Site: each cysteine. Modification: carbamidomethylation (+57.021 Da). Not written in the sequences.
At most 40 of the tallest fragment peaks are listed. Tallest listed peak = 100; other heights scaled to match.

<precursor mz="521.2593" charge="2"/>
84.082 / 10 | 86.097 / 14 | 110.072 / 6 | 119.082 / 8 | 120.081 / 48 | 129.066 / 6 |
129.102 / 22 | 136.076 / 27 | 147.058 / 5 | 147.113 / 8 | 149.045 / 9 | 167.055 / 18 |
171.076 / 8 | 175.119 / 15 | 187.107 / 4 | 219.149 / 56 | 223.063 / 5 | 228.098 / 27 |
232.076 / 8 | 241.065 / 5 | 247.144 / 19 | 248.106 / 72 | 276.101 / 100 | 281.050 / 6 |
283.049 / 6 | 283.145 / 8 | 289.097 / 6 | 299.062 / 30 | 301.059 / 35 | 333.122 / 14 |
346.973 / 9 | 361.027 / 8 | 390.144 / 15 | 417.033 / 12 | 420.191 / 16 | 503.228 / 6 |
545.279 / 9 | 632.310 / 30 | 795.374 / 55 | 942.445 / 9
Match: VFYSNNAAR
Assignment confidence: 0.99
Modifications: none
Formula: C46H68N14O14
Theoretical neutral mass: 1040.5039 Da
Precursor mass error: +0.1 ppm
Bond coverage: 5 of 8
Protein: Geranylgeranyl diphosphate reductase, chloroplastic (GGR, D7FRX5)
Residues: 399-407
Order taken from the database: N5-A8
Peak identities: 219.149 [a2+]; 795.374 [y7+]; 120.081 [immonium F]; 632.310 [y6+]; 136.076 [immonium Y]; 247.144 [b2+]; 175.119 [y1+]; 545.279 [y5+]; 942.445 [y8+]

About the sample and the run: This sample is of Ectocarpus siliculosus origin. The sample: strain: Ec32; material: histones from isolated nuclei; extract: acid-extracted histones, SDS-PAGE gel band, protease digest. enzyme=trypsin. Fragmentation: HCD; instrument: Q Exactive HF-X.